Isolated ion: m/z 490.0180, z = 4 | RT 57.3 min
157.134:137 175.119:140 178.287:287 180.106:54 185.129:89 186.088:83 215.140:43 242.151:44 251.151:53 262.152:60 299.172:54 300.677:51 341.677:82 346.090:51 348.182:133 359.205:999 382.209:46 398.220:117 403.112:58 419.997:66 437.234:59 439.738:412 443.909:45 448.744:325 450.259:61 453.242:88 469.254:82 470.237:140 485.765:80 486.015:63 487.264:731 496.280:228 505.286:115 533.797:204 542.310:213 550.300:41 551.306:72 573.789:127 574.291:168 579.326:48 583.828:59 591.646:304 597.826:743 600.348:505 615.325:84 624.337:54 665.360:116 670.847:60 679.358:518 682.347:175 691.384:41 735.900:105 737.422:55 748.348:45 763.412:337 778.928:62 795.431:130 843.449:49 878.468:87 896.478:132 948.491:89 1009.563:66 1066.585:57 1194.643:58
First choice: RHGVTMLTLGQYLQPSR [99%]
Elemental formula: C85H141N27O24S | Mass error: +3.3 ppm | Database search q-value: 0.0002 | Protein match: Lipoyl synthase (lipA, P60718) | Residues: 254-270 | Protein's organism: Escherichia coli | Observed mass: 1956.043 Da
Labelled peaks:
157.134 137 unassigned
175.119 140 y1
178.287 287 unassigned
180.106 54 y3^2
185.129 89 unassigned
186.088 83 GQ internal
215.140 43 LT internal
242.151 44 LQ internal
251.151 53 unassigned
262.152 60 y2
299.172 54 LGQ internal
300.677 51 y5^2
341.677 82 b6^2
346.090 51 unassigned
348.182 133 unassigned
359.205 999 y3
382.209 46 y6^2
398.220 117 b7^2
403.112 58 unassigned
419.997 66 unassigned
437.234 59 y7-18^2
439.738 412 b8-18^2
443.909 45 unassigned
448.744 325 b8^2
450.259 61 b4
453.242 88 b12^3
469.254 82 y4-18
470.237 140 y4-17
485.765 80 prec-17^4
486.015 63 prec-17^4 iso1
487.264 731 y4
496.280 228 b9-18^2
505.286 115 b9^2
533.797 204 b10^2
542.310 213 unassigned
550.300 41 unassigned
551.306 72 b5
573.789 127 unassigned
574.291 168 unassigned
579.326 48 unassigned
583.828 59 unassigned
591.646 304 unassigned
597.826 743 b11^2
600.348 505 y5
615.325 84 unassigned
624.337 54 unassigned
665.360 116 unassigned
670.847 60 b12-17^2
679.358 518 b12^2
682.347 175 b6
691.384 41 unassigned
735.900 105 b13^2
737.422 55 unassigned
748.348 45 unassigned
763.412 337 y6
778.928 62 unassigned
795.431 130 b7
843.449 49 unassigned
878.468 87 b8-18
896.478 132 b8
948.491 89 y8
1009.563 66 b9
1066.585 57 b10
1194.643 58 b11

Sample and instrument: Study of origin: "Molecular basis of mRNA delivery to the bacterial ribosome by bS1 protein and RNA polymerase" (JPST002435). Taxon: Escherichia coli. The sample: fraction: peptide SEC fraction 9. Protease: trypsin. For these measurements the instrument was Orbitrap Fusion Lumos and fragmentation was done by HCD.